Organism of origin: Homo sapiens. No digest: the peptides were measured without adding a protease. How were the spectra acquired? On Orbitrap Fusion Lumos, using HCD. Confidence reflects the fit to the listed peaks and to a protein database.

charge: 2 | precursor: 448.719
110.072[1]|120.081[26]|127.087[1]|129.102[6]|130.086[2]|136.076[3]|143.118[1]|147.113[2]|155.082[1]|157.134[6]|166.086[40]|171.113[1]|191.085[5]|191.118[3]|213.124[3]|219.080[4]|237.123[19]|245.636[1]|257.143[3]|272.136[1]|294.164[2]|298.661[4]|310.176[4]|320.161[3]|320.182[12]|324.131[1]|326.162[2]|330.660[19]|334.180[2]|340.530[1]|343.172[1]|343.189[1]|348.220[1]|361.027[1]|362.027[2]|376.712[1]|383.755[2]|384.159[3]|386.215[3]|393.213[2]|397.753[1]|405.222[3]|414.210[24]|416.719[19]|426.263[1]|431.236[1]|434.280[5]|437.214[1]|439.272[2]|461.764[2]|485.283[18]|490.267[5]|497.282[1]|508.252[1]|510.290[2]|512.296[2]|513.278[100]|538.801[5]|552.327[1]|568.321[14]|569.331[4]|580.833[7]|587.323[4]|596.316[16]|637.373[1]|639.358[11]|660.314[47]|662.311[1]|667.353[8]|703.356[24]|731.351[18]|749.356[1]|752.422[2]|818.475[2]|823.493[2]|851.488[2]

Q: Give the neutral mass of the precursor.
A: 895.423 Da, calculated as (m/z − 1.00728) × 2.

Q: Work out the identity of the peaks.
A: 166.086 y1 +F, 237.123 y2 +A, 384.159 y3 +M(ox), 272.136 b2 +RD, 343.172 b3 +A, 414.210 b4 +A, 513.278 b5 +V, 257.143 b5++, 660.314 b6 +M(ox), 330.660 b6++, 731.351 b7 +A, 320.161 y3-CH4SO, 490.267 y5-CH4SO, 596.316 b6-CH4SO, 667.353 b7-CH4SO, 386.215 a4, 485.283 a5, 703.356 a7, 416.719 precursor-CH4SO++, 143.118 internal AV-CO, 171.113 internal AV, 191.085 internal M(ox)A-CO, 219.080 internal M(ox)A, 120.081 imm. F

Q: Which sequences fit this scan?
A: {"RDAAVM(ox)AF": "99%"}

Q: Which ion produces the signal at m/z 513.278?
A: m/z 513.278, ion b5, the first 5 residues (RDAAV), charge 1+.

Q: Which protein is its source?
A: Importin subunit beta-1 (KPNB1, Q14974), residues 383 to 390.

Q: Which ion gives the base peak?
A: At m/z 513.278 the ion is b5, which denotes the first 5 residues (RDAAV), charge 1+.

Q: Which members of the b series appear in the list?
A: b2, b3, b4, b5, b6 and b7.